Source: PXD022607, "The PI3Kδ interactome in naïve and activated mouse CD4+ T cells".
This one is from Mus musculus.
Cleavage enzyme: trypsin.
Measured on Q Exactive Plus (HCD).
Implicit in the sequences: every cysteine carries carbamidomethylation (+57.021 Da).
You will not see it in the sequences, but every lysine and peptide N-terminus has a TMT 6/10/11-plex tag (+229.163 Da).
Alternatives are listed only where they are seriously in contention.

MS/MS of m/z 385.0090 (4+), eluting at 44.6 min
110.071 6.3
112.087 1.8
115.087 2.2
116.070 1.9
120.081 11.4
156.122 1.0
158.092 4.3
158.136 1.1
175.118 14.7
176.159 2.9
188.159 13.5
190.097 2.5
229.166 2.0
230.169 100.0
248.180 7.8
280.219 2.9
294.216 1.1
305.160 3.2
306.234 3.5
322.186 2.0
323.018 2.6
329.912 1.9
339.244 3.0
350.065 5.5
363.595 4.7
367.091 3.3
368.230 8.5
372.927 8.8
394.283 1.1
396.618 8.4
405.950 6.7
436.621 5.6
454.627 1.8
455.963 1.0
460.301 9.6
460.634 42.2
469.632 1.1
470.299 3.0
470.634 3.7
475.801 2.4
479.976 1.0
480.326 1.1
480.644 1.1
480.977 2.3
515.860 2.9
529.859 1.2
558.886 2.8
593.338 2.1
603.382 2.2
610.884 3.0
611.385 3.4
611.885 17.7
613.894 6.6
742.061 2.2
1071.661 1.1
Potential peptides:
* KKATVFR: 95%
Monoisotopic mass: 1536.0120 Da | Stretches of unproven order: none
Interpreted peaks:
ion	m/z
imm R-NH3	112.087
imm F	120.081
y1-NH3+	158.092
y1+	175.118
tag ion	230.169
b1++	294.216
y2-NH3+	305.160
y2+	322.186
b3+++	339.244
b4+++	372.927
b5+++	405.950
y6++	475.801
b4++	558.886
y5+	593.338